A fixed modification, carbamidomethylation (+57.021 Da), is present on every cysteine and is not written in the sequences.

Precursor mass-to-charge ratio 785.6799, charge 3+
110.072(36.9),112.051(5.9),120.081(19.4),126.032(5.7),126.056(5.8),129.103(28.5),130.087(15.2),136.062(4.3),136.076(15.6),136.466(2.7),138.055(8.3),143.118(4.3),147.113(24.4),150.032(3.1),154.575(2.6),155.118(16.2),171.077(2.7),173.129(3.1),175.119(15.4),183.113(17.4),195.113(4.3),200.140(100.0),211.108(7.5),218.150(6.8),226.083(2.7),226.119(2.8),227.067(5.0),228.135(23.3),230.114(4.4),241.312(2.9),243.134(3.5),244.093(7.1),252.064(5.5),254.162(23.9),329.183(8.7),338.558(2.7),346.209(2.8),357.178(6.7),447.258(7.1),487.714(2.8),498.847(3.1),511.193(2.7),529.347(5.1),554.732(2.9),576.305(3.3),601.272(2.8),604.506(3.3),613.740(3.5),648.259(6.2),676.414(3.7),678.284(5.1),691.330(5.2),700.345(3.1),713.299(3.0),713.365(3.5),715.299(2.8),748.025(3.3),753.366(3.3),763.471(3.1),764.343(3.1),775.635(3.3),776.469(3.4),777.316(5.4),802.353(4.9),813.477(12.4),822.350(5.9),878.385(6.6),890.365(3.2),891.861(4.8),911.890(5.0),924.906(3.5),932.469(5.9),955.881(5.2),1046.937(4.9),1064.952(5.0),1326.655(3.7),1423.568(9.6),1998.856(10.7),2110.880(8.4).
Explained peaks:
y1-H2O: 129.103
y1-NH3: 130.087
y1: 147.113
a2: 200.140
b2-NH3: 211.108
y2: 218.150
b2: 228.135
int TQ: 230.114
int LE: 243.134
int DQ: 244.093
a3: 329.183
y3: 346.209
b3: 357.178
y4: 447.258
y5: 576.305
y6: 691.330
y7-NH3: 802.353
y15++: 878.385
y8: 932.469
b12: 1423.568
y17: 1998.856
y18-NH3: 2110.880
Top hit: NLEDQLAETQDQLQDETQAK plus a calcium ion in place of two protons (+37.947 Da), site not determined
Reliability: strong, 90%
Could also be: none close
Organism: Exaiptasia diaphana | Precursor neutral mass: 2354.018 Da

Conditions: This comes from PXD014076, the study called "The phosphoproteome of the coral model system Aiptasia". Derived from Exaiptasia diaphana. The sample: material: whole anemones; extract: TiO2 phosphopeptide enrichment after high pH fractionation. Cleavage enzyme: trypsin. Multiply charged fragments may be listed at their singly charged m/z, since the data were charge-deconvoluted.